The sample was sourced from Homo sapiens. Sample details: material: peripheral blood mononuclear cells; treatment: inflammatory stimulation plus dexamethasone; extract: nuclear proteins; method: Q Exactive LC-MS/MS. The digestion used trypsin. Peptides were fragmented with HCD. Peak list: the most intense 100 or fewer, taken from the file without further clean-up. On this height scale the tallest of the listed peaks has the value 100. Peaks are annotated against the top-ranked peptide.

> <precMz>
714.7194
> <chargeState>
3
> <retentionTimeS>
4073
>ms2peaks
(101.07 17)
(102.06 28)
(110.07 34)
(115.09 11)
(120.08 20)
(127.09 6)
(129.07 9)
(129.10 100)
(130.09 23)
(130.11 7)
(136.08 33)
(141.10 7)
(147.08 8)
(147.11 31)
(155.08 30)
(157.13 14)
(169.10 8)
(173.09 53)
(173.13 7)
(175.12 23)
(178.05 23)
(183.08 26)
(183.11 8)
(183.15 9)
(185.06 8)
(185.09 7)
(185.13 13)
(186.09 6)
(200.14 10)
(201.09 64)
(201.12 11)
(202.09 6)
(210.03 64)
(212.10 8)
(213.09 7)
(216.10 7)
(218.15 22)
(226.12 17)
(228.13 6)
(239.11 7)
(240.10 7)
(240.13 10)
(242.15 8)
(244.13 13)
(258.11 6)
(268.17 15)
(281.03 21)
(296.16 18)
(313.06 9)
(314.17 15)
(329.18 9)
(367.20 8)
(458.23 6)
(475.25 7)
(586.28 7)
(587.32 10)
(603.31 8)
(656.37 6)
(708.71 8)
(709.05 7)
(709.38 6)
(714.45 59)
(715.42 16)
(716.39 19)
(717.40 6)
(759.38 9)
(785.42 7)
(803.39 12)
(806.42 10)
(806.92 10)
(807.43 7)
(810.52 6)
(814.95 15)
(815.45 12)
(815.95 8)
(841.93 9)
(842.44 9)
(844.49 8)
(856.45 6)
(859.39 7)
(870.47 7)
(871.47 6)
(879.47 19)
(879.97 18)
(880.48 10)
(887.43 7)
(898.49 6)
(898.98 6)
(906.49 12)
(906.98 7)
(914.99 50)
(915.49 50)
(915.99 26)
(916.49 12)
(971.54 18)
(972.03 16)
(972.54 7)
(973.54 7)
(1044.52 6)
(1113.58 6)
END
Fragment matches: 147.11 is y_1+, 218.15 is y_2+, 475.25 is y_4+, 603.31 is y_5+, 716.39 is y_6+, 844.49 is y_7+, 814.95 is y_13++, 879.47 is y_14++, 914.99 is y_15++, 971.54 is y_16++, 201.09 is b_2+, 314.17 is b_3+, 898.49 is b_15++, 129.10 is y_1-H2O+, 130.09 is y_1-NH3+, 200.14 is y_2-H2O+, 201.12 is y_2-NH3+, 329.18 is y_3-H2O+, 458.23 is y_4-NH3+, 586.28 is y_5-NH3+, 870.47 is y_14-H2O++, 906.49 is y_15-NH3++, 183.08 is b_2-H2O+, 296.16 is b_3-H2O+, 367.20 is b_4-H2O+, 102.06 is a_1+, 173.09 is a_2+, 708.71 is p-H2O+++, 101.07 is immonium Q, 130.11 is y_1-H2O+ M+1, 202.09 is b_2+ M+1, 709.05 is p-H2O+++ M+1, 709.38 is p-H2O+++ M+2, 717.40 is y_6+ M+1, 815.45 is y_13++ M+1, 815.95 is y_13++ M+2, 879.97 is y_14++ M+1, 898.98 is b_15++ M+1, 906.98 is y_15-NH3++ M+1, 915.49 is y_15++ M+1, 915.99 is y_15++ M+2, 916.49 is y_15++ M+3, 972.03 is y_16++ M+1
Best hit: EAIAELEREKEKLQQEAK (prob. 0.99)
Modifications: none
Formula: C91H156N26O33
Theoretical neutral mass: 2141.1328 Da
Precursor error: +1.7 ppm
Protein: Plectin (PLEC, Q15149)
Position in protein: 2587-2604
Protein's organism: Homo sapiens
Stretches of unproven order: E1-A2, L6-E11